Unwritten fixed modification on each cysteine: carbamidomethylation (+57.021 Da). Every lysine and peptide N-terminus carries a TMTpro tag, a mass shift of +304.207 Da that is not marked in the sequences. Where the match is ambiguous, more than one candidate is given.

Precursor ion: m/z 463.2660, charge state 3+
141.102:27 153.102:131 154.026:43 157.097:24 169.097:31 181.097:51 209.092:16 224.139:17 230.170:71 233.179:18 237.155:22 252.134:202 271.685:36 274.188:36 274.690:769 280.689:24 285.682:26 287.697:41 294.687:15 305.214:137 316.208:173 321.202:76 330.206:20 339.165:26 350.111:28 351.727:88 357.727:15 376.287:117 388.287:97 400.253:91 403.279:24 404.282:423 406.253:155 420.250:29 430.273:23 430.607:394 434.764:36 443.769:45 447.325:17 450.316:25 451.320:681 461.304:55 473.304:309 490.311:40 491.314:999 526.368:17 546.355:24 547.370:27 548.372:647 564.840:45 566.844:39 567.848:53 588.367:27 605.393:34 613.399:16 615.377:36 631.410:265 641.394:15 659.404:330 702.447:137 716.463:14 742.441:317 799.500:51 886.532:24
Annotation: 451.320 is y1, 548.372 is y2, 274.690 is y2^2, 404.282 is b1, 491.314 is b2, 588.367 is b3, 659.404 is b4, 631.410 is y3-H3PO4, 316.208 is y3-H3PO4^2, 702.447 is y4-H3PO4, 351.727 is y4-H3PO4^2, 799.500 is y5-H3PO4, 400.253 is y5-H3PO4^2, 886.532 is y6-H3PO4, 443.769 is y6-H3PO4^2, 473.304 is b2-H2O, 641.394 is b4-H2O, 742.441 is b5-H3PO4, 376.287 is a1, 430.607 is parent-H3PO4^3, 141.102 is int PA-CO, 169.097 is int PA, 350.111 is int PAT[Phospho], 305.214 is cleaved tag
Leading candidate: VSPAT[Phospho]PK
Probability: 99%
Alternatives: none close
Modifications: phosphorylation on T5 | Theoretical neutral mass: 1386.7769 Da | Mass error: -0.5 ppm | Backbone bonds with an ion: 6 of 6 | From protein: Probable fibrosin-1 (FBRS, Q9HAH7) | Species: Homo sapiens

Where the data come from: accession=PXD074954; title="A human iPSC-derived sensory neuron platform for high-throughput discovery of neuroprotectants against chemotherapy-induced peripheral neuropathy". Sample organism: Homo sapiens. For digestion, trypsin was used. Spectra were recorded on Orbitrap Ascend using HCD fragmentation.